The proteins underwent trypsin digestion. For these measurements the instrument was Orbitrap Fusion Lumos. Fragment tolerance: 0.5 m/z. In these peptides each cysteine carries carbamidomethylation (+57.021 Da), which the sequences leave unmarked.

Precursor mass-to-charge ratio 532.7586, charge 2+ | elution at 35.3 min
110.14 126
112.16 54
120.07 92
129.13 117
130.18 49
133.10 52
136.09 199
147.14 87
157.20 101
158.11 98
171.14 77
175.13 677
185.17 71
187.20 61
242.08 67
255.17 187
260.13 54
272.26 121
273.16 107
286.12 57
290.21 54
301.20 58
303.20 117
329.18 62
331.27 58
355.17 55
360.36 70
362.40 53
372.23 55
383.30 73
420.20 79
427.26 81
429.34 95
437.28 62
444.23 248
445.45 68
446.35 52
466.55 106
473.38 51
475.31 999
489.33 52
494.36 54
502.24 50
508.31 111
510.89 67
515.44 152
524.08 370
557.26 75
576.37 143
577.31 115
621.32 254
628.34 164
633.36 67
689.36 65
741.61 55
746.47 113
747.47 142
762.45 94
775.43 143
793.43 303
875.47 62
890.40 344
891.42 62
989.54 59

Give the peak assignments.
y8++ 475.31
y1+ 175.13
precursor-H2O++ 524.08
b8+ 890.40
y7+ 793.43
y5+ 621.32
b4+ 444.23
b2-NH3+ 255.17
b6+ 628.34
b7+ 775.43
b2+ 272.26
y4+ 508.31
y1-H2O+ 157.20
immonium F 120.07
b4-NH3+ 427.26
y3-NH3+ 420.20
b5+ 557.26
y3+ 437.28
b3+ 329.18
b8+ isotope 891.42
a3+ 301.20
y2+ 290.21

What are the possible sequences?
DRGDIAFDR, probability 99%

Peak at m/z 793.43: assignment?
The ion observed at m/z 793.43 is y7+. It represents the last 7 residues (GDIAFDR), charge 1+.

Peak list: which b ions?
b2, b3, b4, b5, b6, b7 and b8.

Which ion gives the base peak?
m/z 475.31: y8++, the last 8 residues (RGDIAFDR), charge 2+.